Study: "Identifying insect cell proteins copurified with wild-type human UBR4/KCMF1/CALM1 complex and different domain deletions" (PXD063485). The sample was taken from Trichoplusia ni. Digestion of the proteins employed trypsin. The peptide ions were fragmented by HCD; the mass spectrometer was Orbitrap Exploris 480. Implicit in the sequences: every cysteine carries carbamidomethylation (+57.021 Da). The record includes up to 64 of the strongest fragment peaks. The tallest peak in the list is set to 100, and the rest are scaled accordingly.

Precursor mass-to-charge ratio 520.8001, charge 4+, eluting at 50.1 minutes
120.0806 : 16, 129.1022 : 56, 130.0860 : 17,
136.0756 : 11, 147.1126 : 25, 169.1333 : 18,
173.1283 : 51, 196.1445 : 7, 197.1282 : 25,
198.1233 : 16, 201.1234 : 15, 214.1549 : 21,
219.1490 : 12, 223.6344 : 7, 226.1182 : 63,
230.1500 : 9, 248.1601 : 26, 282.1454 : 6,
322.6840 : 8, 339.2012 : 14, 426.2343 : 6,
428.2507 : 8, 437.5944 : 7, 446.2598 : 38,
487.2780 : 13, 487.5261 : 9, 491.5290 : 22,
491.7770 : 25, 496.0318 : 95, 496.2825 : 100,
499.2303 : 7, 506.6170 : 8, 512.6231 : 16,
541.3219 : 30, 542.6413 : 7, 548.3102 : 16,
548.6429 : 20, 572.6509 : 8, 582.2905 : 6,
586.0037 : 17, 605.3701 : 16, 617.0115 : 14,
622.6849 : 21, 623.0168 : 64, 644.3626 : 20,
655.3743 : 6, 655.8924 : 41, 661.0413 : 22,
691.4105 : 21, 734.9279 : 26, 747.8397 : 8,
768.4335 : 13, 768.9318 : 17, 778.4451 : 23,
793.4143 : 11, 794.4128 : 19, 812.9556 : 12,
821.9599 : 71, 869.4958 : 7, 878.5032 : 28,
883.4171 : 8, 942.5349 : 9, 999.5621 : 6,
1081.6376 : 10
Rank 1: VPQISSSATKPRAIPTPTTK (99%)
Mods: none
Chemical formula: C91H158N26O29
Calculated mass: 2079.1688 Da
Mass error: +1.2 ppm
Intensity explained: 72%
From protein: Inner centromere protein A isoform X1 (LOC113502905, A0A7E5WIE1)
Order taken from the database: P11-I14, P15-T16, P17-T18
Peaks accounted for:
  147.1126 y(1)
  248.1601 y(2)
  446.2598 y(4)
  223.6344 y(4)^2
  644.3626 y(6)
  322.6840 y(6)^2
  1081.6376 y(10)
  541.3219 y(10)^2
  605.3701 y(11)^2
  655.8924 y(12)^2
  437.5944 y(12)^3
  691.4105 y(13)^2
  734.9279 y(14)^2
  778.4451 y(15)^2
  821.9599 y(16)^2
  548.3102 y(16)^3
  878.5032 y(17)^2
  586.0037 y(17)^3
  942.5349 y(18)^2
  661.0413 y(19)^3
  496.0318 y(19)^4
  197.1282 b(2)
  129.1022 y(1)-18
  130.0860 y(1)-17
  230.1500 y(2)-18
  428.2507 y(4)-18
  812.9556 y(16)-18^2
  869.4958 y(17)-18^2
  169.1333 a(2)
  173.1283 internal-IS-28
  198.1233 internal-PQ-28
  201.1234 internal-IS
  226.1182 internal-PQ
  339.2012 internal-PQI
  426.2343 internal-PQIS
  496.2825 y(19)^4 iso1
  548.6429 y(16)^3 iso1